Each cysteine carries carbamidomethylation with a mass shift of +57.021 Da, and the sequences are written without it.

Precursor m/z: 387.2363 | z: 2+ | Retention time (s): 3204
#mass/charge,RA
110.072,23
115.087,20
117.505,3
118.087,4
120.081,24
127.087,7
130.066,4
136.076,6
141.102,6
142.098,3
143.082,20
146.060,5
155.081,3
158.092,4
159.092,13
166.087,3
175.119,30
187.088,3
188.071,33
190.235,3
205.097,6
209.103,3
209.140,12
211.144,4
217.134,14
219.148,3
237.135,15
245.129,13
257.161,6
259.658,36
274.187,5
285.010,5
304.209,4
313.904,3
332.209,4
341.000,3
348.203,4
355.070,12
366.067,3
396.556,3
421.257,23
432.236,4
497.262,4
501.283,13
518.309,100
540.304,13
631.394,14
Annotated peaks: [(175.119, "y1 +R"), (274.187, "y2 +V"), (421.257, "y3 +F"), (518.309, "y4 +P"), (259.658, "y4^2"), (631.394, "y5 +L"), (143.082, "b2 +AA"), (158.092, "y1-17"), (257.161, "y2-17"), (501.283, "y4-17"), (115.087, "a2"), (211.144, "internal-LP"), (217.134, "internal-PF-28"), (245.129, "internal-PF"), (120.081, "imm F")]
Putative peptide: AALPFVR [99%]
Calculated mass: 772.4596 Da | Precursor mass error: -2.0 ppm | Share of listed intensity explained: 60% | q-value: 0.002 | Neutral mass: 772.458 Da | Order taken from the database: none

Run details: Sample source (organism): Homo sapiens. Conditions of this sample: material: brain microvessels; extract: tryptic peptides (FASP). The proteins had been digested by trypsin. Note that the data were acquired on Q Exactive HF with HCD fragmentation.